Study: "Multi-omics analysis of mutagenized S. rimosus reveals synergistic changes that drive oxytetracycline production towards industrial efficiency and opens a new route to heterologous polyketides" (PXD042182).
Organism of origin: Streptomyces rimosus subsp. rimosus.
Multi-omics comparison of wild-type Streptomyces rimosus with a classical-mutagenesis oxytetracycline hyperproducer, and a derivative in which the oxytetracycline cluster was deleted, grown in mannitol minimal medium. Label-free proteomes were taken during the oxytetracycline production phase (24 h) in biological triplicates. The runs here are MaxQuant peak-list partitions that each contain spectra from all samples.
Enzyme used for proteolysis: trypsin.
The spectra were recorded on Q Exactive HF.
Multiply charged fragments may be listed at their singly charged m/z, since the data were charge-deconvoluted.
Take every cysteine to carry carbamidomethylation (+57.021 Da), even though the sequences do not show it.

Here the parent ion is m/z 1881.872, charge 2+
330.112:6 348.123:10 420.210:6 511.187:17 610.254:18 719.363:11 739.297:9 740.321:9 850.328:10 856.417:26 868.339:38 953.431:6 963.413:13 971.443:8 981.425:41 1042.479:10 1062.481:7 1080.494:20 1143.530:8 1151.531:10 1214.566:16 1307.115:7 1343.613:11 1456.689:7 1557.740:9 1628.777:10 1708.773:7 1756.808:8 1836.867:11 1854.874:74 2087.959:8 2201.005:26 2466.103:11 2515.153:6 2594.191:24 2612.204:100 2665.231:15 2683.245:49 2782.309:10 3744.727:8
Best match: DTMYVEELVAPNTVNTMPEATLEATADHGEITGDK
Certainty: high, 99%
Molecular formula: C159H252N40O61S2; Intensity explained: 92%; From protein: Transaldolase (tal2, A0ABY3ZE15); Location: 278-312; Species: Streptomyces rimosus
Peaks accounted for:
- b3-H2O, 330.11
- b3, 348.12
- y4, 420.21
- b4, 511.19
- b5, 610.25
- y7, 719.36
- b6, 739.30
- b7-H2O, 850.33
- y8, 856.42
- b7, 868.34
- y9-H2O, 953.43
- b8-H2O, 963.41
- y9, 971.44
- b8, 981.43
- y10, 1042.48
- b9-H2O, 1062.48
- b9, 1080.49
- y11, 1143.53
- b10, 1151.53
- y12, 1214.57
- y13, 1343.61
- y14, 1456.69
- y15, 1557.74
- y16, 1628.78
- y18-H2O, 1836.87
- y18, 1854.87
- y21, 2201.01
- y24, 2515.15
- y25-H2O, 2594.19
- y25, 2612.20
- y26-H2O, 2665.23
- y26, 2683.25
- y27, 2782.31